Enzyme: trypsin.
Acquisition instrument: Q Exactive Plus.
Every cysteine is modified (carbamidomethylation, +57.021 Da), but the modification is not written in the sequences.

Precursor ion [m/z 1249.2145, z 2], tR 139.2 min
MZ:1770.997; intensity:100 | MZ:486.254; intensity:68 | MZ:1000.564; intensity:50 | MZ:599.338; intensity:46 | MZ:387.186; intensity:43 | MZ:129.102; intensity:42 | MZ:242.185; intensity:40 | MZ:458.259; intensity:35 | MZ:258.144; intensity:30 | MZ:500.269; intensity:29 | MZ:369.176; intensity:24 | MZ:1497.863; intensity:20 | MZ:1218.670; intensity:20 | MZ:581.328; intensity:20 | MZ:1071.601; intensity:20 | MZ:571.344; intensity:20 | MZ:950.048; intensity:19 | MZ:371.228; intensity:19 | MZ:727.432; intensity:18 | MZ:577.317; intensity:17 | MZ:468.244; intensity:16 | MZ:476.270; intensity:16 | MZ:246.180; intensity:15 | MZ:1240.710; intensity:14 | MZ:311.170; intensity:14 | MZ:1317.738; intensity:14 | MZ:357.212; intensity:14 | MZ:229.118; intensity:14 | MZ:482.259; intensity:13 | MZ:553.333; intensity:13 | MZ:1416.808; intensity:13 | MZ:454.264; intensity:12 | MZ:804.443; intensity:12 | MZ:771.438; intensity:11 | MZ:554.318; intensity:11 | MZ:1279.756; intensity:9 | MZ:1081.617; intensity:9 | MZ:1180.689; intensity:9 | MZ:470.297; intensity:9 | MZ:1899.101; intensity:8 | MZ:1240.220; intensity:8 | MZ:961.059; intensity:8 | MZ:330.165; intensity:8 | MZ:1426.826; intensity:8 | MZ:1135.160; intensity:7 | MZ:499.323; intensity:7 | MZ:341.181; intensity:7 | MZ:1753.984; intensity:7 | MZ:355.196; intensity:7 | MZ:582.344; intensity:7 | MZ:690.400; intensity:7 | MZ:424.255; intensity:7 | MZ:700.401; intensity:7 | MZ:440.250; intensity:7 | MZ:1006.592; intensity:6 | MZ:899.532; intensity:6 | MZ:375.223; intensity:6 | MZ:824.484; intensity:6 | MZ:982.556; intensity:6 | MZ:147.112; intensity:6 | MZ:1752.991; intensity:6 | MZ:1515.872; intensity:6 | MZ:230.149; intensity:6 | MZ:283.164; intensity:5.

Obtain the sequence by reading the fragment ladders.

The precursor, m/z 1249.2145 with charge state 2+, has neutral mass 2496.414 Da.

Reading the y ions from the C-terminus, with water plus a proton (19.018) as the start:
y1 147.112: +128.094 = K
y2 246.180: +99.068 = V
y3 375.223: +129.043 = E
y4 476.270: +101.047 = T
y5 577.317: +101.047 = T
y6 690.400: +113.083 = L/I
y7 804.443: +114.043 = N
y9 1000.564: +196.121 = tentatively P + V, order unknown
y10 1071.601: +71.037 = A
y11 1218.670: +147.069 = F
y12 1317.738: +99.068 = V
y13 1416.808: +99.070 = V
y14 1515.872: +99.064 = V
y? 1770.997: +255.125 = a gap, not read here
y? 1899.101: +128.104 = K
Last y -> MH+ (whole peptide): 598.32 = a gap, not read here

b series read N-terminus first; origin at a proton (1.007):
b2 229.118: +228.111 = tentatively D + L/I, or E + V, or M + P, order unknown
b3 330.165: +101.047 = T
b4 387.186: +57.021 = G
b5 486.254: +99.068 = V
b6 599.338: +113.084 = L/I
b7 727.432: +128.094 = K
b8 824.484: +97.052 = P
b10 982.556: +158.072 = tentatively A + S, or G + T, order unknown
b11 1081.617: +99.061 = V
b12 1180.689: +99.072 = V
b13 1279.756: +99.067 = V
b14 1426.826: +147.070 = F
b15 1497.863: +71.037 = A

Putting the steps together: (228.111 Da)TGVLKP(158.072 Da)VVVFA(196.121 Da)NLTTEVK. This is not a full sequence. Mass does not tell L from I, so L stands for either.

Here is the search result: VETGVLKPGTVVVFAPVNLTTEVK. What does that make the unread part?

228.111: VE, 228.111 by calculation
158.072: GT, 158.069 by calculation
196.121: PV, 196.121 by calculation
The whole peptide comes to 2496.420 Da, against 2496.414 measured.

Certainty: secure
Fragment ions:
  1770.997 y17
  486.254 b5
  1000.564 y9
  599.338 b6
  387.186 b4
  129.102 y1-H2O
  242.185 int. LK
  458.259 y4-H2O
  258.144 int. TGV
  369.176 b4-H2O
  1497.863 b15
  1218.670 y11
  581.328 b6-H2O
  1071.601 y10
  571.344 a6
  950.048 y18 2+
  371.228 int. TGVL
  727.432 b7
  577.317 y5
  468.244 b5-H2O
  476.270 y4
  246.180 y2
  1240.710 p-NH3 2+
  311.170 int. PVN
  1317.738 y12
  357.212 y3-H2O
  229.118 b2
  553.333 int. PGTVVV
  1416.808 y13
  454.264 int. PGTVV
  804.443 y7
  1279.756 b13
  1081.617 b11
  1180.689 b12
  1899.101 y18
  961.059 b19 2+
  330.165 b3
  1426.826 b14
  1135.160 y22 2+
  1753.984 y17-H2O M+1
  355.196 int. PGTV
  690.400 y6
  424.255 int. PVNL
  1006.592 y19 2+
  375.223 y3
  824.484 b8
  982.556 b10
  147.112 y1
  1752.991 y17-H2O
  1515.872 y14